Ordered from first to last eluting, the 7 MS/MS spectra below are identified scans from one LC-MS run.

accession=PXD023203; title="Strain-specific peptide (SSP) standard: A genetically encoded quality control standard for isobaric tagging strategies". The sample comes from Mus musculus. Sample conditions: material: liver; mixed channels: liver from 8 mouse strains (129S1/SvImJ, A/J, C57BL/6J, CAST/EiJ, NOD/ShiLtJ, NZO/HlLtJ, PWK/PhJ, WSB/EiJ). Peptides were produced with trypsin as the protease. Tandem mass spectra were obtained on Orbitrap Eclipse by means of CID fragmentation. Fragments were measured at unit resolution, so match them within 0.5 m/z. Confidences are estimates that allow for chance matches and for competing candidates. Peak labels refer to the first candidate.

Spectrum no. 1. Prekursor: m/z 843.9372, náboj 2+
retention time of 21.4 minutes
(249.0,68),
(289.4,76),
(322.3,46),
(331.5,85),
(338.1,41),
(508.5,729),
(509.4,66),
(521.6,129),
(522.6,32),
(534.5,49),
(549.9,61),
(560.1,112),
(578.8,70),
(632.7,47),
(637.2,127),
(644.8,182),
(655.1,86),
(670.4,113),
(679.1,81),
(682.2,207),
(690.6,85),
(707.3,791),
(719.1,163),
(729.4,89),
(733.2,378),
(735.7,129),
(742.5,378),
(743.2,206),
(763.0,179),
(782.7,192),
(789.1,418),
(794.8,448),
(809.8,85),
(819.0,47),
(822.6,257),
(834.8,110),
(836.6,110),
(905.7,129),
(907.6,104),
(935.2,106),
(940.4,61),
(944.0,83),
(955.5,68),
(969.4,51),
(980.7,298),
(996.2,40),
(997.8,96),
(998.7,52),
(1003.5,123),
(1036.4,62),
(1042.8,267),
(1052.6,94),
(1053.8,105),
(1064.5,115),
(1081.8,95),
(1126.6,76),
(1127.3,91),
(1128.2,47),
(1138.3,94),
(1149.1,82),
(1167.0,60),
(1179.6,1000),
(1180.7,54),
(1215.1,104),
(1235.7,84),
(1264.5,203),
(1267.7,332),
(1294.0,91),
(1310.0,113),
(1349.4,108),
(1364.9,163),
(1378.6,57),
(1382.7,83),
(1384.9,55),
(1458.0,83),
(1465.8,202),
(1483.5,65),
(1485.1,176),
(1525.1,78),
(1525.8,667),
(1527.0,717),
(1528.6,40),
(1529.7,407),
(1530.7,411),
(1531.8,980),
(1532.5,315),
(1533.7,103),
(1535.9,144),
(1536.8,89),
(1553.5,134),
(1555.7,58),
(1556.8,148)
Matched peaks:
508.5	y2+
980.7	y6+
1267.7	y9+
707.3	b4+
836.6	b5+
1064.5	b7+
1179.6	b8+
907.6	a6+
509.4	y2+ isotope
1180.7	b8+ isotope
Candidate sequences: {"[TMTpro]-DTGEEVEDGK[TMTpro]": "98%"}
Chemical formula: C58[13C]14H117N13[15N]4O28 | Matched intensity: 22% | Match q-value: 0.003 | Protein: High mobility group nucleosome-binding domain-containing protein 5 (Hmgn5, Q9JL35) | Location: 143-152 | Residues the ladder does not order: T2-E4, V6-E7, G9-K10

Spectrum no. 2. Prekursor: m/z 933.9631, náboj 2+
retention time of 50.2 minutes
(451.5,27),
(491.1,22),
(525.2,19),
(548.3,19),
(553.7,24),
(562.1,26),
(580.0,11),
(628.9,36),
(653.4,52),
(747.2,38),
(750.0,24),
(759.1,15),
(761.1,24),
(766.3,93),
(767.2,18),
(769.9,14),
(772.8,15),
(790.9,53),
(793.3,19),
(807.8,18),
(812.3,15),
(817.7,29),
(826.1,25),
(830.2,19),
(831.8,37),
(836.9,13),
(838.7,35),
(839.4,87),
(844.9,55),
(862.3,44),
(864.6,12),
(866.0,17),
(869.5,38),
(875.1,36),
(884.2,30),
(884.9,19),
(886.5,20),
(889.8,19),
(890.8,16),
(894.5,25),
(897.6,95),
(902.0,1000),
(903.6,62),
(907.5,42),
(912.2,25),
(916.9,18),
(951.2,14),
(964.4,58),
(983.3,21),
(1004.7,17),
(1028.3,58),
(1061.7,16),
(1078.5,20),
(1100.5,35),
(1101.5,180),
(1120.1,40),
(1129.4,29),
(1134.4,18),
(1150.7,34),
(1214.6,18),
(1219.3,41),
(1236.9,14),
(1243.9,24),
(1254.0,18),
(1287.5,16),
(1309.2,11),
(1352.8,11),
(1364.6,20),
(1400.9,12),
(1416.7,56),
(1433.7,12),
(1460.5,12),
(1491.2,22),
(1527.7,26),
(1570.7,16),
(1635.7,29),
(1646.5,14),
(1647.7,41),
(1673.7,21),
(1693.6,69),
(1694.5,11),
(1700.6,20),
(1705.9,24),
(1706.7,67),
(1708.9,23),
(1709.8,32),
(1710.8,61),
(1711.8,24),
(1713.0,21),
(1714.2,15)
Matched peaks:
451.5	y1+
766.3	y3+
653.4	b3+
839.4	b5+
1101.5	b7+
1416.7	b9+
767.2	y3+ isotope
Candidate sequences: {"[TMTpro]-GYQADM[Oxidation]DWEK[TMTpro]": "90%"}
Chemical formula: C70[13C]14H125N15[15N]4O26S | Matched intensity: 14% | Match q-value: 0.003 | Protein: Aldehyde oxidase 3 (Aox3, G3X982) | Location: 1140-1149 | Residues the ladder does not order: G1-Q3, A4-D5, M6-D7, W8-E9

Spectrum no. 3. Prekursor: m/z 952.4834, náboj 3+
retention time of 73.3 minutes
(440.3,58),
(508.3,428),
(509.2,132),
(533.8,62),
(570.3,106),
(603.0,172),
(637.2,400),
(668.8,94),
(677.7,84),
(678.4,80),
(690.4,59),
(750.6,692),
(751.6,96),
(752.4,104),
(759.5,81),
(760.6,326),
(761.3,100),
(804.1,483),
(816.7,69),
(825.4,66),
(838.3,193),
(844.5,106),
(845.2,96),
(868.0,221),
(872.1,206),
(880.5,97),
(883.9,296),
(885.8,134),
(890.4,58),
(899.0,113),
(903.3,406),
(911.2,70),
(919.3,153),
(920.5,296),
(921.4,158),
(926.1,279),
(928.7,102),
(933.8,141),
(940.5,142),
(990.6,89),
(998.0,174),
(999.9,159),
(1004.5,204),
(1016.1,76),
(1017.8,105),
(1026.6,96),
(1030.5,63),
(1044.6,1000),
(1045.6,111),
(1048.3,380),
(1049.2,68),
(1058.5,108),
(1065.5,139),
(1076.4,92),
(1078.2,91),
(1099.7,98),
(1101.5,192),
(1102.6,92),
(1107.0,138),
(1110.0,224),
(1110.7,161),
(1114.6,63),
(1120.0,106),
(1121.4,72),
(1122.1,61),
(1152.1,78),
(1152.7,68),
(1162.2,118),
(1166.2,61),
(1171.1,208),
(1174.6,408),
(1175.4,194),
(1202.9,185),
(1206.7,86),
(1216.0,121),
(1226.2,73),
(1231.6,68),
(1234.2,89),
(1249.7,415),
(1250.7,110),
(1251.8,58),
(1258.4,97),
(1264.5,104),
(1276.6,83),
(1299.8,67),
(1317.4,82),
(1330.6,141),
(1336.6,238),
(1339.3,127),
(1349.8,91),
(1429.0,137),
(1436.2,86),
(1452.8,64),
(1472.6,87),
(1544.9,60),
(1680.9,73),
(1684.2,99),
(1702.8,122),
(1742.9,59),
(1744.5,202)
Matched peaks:
508.3	y2+
637.2	y3+
750.6	y4+
1206.7	y8+
760.6	y11++
804.1	y12++
868.0	y14++
933.8	y15++
1048.3	y17++
1162.2	y20++
761.3	b5+
1121.4	b8+
1249.7	b10+
1336.6	b11+
668.8	b11++
825.4	b14++
1110.0	b19++
1174.6	b20++
1202.9	b21++
1231.6	b10-H2O+
880.5	b15-H2O++
1044.6	b18-H2O++
990.6	y16++ or b7+
509.2	y2+ isotope
751.6	y4+ isotope
1250.7	b10+ isotope
Candidate sequences: {"[TMTpro]-DLGGNDNMGASPDTQQTVIEGK[TMTpro]": "99%"}
Chemical formula: C106[13C]14H197N29[15N]4O44S | Matched intensity: 43% | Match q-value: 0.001 | Protein: Polymeric immunoglobulin receptor (Pigr, O70570) | Location: 698-719 | Residues the ladder does not order: D1-L2, G3-N5, D6-N7, G9-A10, P12-T14, Q15-V18

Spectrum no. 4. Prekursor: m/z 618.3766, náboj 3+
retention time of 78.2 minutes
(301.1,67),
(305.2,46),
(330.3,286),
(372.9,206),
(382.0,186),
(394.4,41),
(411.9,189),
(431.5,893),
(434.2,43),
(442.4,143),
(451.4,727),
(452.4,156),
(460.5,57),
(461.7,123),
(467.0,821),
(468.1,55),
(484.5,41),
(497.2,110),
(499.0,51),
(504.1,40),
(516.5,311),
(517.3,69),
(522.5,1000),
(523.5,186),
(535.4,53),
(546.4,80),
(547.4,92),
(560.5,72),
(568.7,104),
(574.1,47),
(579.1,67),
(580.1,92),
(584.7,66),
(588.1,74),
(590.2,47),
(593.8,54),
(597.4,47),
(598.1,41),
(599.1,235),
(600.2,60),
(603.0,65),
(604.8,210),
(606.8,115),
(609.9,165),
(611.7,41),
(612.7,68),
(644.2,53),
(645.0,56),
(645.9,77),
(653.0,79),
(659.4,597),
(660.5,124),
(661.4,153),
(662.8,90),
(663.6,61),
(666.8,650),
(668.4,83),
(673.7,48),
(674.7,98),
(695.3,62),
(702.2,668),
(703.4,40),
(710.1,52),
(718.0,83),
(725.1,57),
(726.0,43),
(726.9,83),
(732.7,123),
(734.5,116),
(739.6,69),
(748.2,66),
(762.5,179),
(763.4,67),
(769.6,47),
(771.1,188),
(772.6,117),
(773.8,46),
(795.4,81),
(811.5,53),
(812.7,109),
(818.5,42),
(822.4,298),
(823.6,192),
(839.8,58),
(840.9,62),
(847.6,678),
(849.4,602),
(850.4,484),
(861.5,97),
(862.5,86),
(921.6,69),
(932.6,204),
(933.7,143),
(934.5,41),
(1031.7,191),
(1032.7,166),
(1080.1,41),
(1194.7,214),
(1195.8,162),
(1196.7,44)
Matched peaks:
451.4	y1+
522.5	y2+
659.4	y3+
330.3	y3++
822.4	y4+
411.9	y4++
921.6	y5+
546.4	y7++
762.5	b5+
861.5	b6+
431.5	b6++
932.6	b7+
467.0	b7++
1031.7	b8+
516.5	b8++
1194.7	b9+
666.8	b10++
702.2	b11++
734.5	a5+
452.4	y1+ isotope
523.5	y2+ isotope
660.5	y3+ isotope
763.4	b5+ isotope
823.6	y4+ isotope
933.7	b7+ isotope
1195.8	b9+ isotope
Candidate sequences: {"[TMTpro]-GTLSVVAVYHAK[TMTpro]": "99%"}
Chemical formula: C73[13C]14H143N17[15N]4O22 | Matched intensity: 53% | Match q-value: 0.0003 | Protein: Complement C3 (C3, P01027) | Location: 1340-1351 | Residues the ladder does not order: G1-V5

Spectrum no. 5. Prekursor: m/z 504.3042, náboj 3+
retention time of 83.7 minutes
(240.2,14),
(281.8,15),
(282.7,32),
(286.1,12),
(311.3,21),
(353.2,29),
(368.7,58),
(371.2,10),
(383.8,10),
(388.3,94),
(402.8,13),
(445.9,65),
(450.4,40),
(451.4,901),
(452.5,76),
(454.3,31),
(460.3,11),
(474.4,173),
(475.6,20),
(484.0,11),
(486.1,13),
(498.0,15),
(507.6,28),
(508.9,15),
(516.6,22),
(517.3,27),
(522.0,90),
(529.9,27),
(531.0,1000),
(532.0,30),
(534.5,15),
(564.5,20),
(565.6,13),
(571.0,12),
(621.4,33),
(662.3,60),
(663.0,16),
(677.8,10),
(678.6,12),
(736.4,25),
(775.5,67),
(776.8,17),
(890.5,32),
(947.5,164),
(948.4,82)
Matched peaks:
451.4	y1+
621.4	y3+
311.3	y3++
736.4	y4+
368.7	y4++
662.3	b3+
775.5	b4+
388.3	b4++
890.5	b5+
445.9	b5++
947.5	b6+
474.4	b6++
531.0	b7++
522.0	b7-H2O++
452.5	y1+ isotope
948.4	b6+ isotope
Candidate sequences: {"[TMTpro]-EEVIDGLK[TMTpro]": "99%"}
Chemical formula: C55[13C]14H117N11[15N]4O21 | Matched intensity: 84% | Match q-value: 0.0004 | Protein: EF-hand calcium-binding domain-containing protein 6 (Efcab6, Q6P1E8) | Location: 643-650 | Residues the ladder does not order: E1-V3

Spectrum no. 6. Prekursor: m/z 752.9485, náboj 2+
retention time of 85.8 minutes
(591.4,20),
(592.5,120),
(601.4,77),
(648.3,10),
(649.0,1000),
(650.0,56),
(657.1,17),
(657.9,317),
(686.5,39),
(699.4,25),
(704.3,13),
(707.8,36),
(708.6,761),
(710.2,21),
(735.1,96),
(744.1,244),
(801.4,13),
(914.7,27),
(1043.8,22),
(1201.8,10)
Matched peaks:
914.7	b7+
1043.8	b8+
1201.8	b10+
686.5	y7-H2O+
744.1	precursor-H2O++
Candidate sequences: {"[TMTpro]-GGAVIVLEGTLTA": "90%"}
Chemical formula: C61[13C]7H118N14[15N]2O21 | Matched intensity: 12% | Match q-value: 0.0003 | Residues the ladder does not order: G1-L7, G9-T10, L11-A13

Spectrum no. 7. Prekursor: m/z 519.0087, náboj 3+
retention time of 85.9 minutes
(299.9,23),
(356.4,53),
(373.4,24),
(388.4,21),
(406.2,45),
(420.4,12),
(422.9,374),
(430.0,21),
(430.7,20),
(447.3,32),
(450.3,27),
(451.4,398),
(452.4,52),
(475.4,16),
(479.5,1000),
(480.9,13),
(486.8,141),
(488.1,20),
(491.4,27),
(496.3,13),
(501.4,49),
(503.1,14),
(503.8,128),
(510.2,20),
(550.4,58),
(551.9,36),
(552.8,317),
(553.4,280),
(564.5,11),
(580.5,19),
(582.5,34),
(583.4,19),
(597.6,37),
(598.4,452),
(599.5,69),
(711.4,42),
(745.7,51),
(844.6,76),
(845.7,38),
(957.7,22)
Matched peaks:
451.4	y1+
598.4	y2+
711.4	y3+
356.4	y3++
373.4	b4++
844.6	b5+
422.9	b5++
957.7	b6+
479.5	b6++
552.8	b7++
452.4	y1+ isotope
599.5	y2+ isotope
845.7	b5+ isotope
Candidate sequences: {"[TMTpro]-VIVEVLFK[TMTpro]": "98%"}
Chemical formula: C63[13C]14H129N11[15N]4O17 | Matched intensity: 71% | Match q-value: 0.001 | Protein: Acyl-coenzyme A synthetase ACSM1, mitochondrial (Acsm1, Q91VA0) | Location: 297-304 | Residues the ladder does not order: V1-E4